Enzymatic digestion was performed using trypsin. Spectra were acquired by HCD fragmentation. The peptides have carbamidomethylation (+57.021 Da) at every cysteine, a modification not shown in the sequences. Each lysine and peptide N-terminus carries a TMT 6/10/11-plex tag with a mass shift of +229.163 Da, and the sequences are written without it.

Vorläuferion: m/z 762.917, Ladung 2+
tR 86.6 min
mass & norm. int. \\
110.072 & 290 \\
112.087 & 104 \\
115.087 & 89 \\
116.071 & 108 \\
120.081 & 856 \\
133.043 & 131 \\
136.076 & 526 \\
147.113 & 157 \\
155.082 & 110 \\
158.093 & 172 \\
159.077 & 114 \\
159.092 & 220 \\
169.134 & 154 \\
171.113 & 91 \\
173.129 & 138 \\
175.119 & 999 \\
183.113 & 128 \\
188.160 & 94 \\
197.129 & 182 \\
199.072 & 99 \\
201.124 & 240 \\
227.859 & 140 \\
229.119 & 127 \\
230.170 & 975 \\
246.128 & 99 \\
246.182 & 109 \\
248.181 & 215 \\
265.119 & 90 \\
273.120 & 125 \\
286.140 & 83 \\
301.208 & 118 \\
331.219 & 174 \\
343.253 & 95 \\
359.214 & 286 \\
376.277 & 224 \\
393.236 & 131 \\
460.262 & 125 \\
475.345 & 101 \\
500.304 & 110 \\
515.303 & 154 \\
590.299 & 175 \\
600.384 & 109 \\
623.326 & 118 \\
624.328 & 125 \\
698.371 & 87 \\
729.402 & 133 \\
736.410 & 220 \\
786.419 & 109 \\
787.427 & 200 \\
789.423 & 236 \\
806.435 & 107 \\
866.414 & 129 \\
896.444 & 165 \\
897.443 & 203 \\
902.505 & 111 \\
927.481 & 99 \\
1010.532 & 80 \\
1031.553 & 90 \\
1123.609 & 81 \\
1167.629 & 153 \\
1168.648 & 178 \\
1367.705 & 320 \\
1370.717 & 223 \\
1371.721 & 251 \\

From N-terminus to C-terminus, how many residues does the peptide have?
Residue count: 10.

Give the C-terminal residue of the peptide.
Arginine, i.e. R.

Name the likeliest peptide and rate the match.
ETYLCILLDR, 99%

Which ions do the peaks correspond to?
  175.119 y1
  230.170 whole tag
  136.076 immonium Y
  359.214 b1
  736.410 b4
  331.219 a1
  158.093 y1-NH3
  896.444 b5
  133.043 immonium C(cam)
  460.262 b2
  273.120 y2-NH3
  623.326 b3
  112.087 immonium R-NH3

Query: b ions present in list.
b1, b2, b3, b4 and b5.